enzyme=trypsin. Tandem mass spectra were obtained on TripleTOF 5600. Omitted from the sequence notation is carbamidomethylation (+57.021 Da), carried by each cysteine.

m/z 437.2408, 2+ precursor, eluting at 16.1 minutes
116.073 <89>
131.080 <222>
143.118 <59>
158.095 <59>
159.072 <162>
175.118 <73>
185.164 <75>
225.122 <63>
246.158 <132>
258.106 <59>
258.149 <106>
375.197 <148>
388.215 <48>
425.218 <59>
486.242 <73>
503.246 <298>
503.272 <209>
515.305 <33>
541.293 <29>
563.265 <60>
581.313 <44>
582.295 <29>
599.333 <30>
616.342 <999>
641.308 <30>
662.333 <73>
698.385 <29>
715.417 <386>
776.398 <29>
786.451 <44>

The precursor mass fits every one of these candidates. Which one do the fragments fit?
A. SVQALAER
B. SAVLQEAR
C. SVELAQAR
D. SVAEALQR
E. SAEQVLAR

Option B. Matched b and y fragment ions: 3 for A, 7 for B, 3 for C, 4 for D and 4 for E.

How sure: 99%
Assignments:
175.118: y1
246.158: y2
375.197: y3
616.342: y5
715.417: y6
786.451: y7
258.149: b3
158.095: y1-NH3
486.242: y4-NH3
698.385: y6-NH3
131.080: a2